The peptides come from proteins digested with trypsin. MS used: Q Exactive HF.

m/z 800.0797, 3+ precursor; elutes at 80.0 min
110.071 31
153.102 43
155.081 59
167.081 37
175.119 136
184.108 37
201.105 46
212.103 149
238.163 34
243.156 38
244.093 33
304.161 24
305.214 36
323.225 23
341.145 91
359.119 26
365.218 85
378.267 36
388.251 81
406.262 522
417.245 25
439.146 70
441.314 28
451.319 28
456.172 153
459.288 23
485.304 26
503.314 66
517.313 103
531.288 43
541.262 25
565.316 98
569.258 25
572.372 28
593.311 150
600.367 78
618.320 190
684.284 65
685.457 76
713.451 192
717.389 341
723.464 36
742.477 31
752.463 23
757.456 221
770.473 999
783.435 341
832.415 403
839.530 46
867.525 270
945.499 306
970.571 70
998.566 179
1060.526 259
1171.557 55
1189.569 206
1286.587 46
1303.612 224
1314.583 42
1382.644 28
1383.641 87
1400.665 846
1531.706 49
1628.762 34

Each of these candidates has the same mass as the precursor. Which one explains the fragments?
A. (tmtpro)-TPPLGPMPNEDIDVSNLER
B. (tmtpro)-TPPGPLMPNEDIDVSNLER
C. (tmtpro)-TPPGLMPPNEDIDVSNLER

Option A. b and y ions with a match: 21 for A, 18 for B and 18 for C.

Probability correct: 0.99
Assigned peaks:
770.473: b5
1400.665: y12
406.262: b1
832.415: y7
717.389: y6
945.499: y8
867.525: b6
1060.526: y9
1303.612: y11
1189.569: y10
713.451: b4
618.320: y5
998.566: b7
456.172: int(PNED)
593.311: int(PPLGPM)
212.103: int(PN)
175.119: y1
341.145: int(PNE)
1383.641: y12-NH3
365.218: int(PPLG)
600.367: b3
685.457: a4
970.571: a7
503.314: b2
684.284: int(PNEDID)
155.081: int(GP)
1171.557: y10-H2O
1531.706: y13
839.530: a6
1286.587: y11-NH3
531.288: y4
184.108: int(PN-CO)
305.214: cleaved tag
378.267: a1
1628.762: y14
244.093: int(NE)
742.477: a5
1382.644: y12-H2O
572.372: a3
359.119: int(NED)
485.304: b2-H2O
569.258: int(PNEDI)
417.245: y3
304.161: y2
752.463: b5-H2O